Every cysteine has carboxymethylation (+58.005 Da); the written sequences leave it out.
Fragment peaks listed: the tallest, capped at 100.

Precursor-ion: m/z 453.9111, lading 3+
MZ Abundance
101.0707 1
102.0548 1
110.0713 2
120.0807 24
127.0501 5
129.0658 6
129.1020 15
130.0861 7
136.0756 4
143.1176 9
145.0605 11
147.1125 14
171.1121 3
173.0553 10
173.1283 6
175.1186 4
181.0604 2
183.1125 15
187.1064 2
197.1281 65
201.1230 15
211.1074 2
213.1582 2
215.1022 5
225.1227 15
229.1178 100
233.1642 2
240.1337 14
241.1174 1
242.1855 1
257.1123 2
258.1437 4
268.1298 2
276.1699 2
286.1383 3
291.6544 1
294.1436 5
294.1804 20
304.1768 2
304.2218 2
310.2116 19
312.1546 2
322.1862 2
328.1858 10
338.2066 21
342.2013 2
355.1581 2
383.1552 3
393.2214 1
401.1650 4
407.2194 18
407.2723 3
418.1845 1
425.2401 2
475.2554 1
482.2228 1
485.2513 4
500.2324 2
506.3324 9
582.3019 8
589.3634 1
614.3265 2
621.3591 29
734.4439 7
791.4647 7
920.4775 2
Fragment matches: 101.0707: Q immonium | 120.0807: F immonium | 136.0756: Y immonium | 175.1186: y1 | 242.1855: b2 | 291.6544: y4 2+ | 304.1768: y2-H2O | 322.1862: y2 | 485.2513: y3 | 582.3019: y4 | 614.3265: b5-NH3
Sequences that fit:
- KIQFNFPYFR [90%]
Chemical formula: C68H94N16O14; Explained intensity: 9%; Bonds covered: 5 of 9; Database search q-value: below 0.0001

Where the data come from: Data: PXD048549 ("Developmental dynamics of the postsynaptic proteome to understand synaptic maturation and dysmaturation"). The study covers Callithrix jacchus and Mus musculus. Sample details: health: normal; time: adult; extract: postsynaptic density fraction. Digestion of the proteins employed trypsin. How were the spectra acquired? On Q Exactive HF-X, using HCD.